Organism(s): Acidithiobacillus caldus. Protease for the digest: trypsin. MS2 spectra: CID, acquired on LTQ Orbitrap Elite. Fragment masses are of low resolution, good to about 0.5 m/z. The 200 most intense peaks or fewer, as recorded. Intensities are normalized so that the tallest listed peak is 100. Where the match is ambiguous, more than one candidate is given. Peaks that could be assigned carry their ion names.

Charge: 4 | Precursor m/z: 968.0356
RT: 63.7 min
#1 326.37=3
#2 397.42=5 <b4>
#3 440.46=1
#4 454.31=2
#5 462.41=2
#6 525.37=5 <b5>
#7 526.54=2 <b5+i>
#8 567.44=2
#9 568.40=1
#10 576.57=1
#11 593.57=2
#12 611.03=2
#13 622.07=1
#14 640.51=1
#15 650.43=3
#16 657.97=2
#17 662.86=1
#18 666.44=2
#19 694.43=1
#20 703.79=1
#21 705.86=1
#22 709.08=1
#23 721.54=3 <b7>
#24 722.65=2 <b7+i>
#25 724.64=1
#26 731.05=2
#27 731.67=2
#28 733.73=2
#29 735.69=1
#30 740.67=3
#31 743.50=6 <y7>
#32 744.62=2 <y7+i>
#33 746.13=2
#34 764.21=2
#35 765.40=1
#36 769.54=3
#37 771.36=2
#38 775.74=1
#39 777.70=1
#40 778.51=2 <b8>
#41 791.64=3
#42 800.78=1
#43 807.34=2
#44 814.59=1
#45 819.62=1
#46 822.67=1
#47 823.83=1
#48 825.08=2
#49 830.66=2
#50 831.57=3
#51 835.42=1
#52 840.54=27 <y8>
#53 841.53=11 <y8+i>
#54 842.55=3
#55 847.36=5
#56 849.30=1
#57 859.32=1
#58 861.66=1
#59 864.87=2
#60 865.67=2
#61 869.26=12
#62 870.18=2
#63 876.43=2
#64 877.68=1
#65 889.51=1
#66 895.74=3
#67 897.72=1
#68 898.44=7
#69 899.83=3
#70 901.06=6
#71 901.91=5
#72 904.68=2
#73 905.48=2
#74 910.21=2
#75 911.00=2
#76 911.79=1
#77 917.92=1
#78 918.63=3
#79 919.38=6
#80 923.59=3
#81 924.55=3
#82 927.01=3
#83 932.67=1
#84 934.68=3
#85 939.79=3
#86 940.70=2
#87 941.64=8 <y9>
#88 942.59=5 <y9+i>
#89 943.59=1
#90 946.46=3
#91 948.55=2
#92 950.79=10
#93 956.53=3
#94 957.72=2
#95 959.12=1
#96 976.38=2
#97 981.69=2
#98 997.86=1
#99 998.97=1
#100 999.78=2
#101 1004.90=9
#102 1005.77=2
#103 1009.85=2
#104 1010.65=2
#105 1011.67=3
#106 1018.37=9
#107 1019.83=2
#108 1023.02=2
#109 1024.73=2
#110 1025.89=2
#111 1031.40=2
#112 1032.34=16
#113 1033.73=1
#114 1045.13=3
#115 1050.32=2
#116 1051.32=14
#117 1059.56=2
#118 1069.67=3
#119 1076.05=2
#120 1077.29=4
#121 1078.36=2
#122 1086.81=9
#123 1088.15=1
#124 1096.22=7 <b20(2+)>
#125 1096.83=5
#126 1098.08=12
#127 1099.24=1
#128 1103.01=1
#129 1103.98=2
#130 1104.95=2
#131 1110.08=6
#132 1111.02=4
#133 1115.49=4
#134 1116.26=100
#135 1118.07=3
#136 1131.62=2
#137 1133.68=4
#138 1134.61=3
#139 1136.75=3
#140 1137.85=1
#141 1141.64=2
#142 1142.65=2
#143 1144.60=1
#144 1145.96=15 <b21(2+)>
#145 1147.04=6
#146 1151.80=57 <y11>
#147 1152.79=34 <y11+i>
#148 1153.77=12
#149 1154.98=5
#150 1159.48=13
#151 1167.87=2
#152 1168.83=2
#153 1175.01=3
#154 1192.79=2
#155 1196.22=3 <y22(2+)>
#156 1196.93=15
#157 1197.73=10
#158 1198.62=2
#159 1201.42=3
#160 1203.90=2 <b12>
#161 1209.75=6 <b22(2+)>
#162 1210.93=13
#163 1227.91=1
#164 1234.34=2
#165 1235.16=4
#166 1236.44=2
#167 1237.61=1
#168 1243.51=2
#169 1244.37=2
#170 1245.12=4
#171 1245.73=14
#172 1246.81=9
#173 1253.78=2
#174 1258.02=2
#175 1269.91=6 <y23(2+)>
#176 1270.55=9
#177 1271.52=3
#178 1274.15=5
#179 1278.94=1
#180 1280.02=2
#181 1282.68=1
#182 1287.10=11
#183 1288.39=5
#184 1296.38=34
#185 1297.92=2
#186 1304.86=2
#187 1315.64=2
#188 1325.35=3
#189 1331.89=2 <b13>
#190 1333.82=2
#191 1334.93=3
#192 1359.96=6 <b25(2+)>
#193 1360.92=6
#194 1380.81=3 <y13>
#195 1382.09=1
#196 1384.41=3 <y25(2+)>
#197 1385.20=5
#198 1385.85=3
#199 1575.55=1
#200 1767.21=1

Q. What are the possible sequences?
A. APIDKPVGPVQTQFGYHIIEVQATKPLTPPPLSAMK, probability 0.99

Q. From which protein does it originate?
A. peptidylprolyl isomerase (BAE30_05410, A0A1E7YXN6), residues 194 to 229; the same sequence is also encoded elsewhere (other genes: 1).

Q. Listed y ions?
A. y7, y8, y9, y11, y13, y22, y23 and y25.

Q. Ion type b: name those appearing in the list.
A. b4, b5, b7, b8, b12, b13, b20, b21, b22 and b25.